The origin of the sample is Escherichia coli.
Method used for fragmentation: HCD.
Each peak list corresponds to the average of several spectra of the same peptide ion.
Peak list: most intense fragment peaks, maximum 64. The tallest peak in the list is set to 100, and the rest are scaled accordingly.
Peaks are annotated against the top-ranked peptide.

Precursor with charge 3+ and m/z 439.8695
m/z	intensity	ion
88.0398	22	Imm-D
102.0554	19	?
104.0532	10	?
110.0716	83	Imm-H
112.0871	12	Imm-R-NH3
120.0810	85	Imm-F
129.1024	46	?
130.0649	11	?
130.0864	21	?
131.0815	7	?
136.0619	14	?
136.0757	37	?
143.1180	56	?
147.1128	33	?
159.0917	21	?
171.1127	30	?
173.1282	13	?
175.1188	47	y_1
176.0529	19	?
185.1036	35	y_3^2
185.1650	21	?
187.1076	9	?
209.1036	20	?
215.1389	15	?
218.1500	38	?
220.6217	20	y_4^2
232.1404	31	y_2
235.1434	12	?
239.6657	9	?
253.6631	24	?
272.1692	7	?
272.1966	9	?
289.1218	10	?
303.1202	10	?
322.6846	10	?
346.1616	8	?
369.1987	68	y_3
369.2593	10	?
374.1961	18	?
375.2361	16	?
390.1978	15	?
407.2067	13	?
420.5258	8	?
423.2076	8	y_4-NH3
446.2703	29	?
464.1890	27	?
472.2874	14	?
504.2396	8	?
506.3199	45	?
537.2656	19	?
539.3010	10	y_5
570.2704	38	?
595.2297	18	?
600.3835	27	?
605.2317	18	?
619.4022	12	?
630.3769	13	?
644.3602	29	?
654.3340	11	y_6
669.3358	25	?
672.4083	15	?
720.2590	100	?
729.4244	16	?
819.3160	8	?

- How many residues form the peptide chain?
  The peptide is 11 residues long.

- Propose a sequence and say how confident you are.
  RC(cam)PFCDVAHGR
Assignment confidence: confident
Other contenders: none

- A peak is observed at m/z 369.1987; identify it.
  The annotation at m/z 369.1987 is y_3, which stands for the last 3 residues (HGR), charge 1+.

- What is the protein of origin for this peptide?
  Lipoyl synthase (lipA, P60716), residues 97 to 107.

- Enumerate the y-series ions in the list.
  y1, y2, y3, y4, y5 and y6.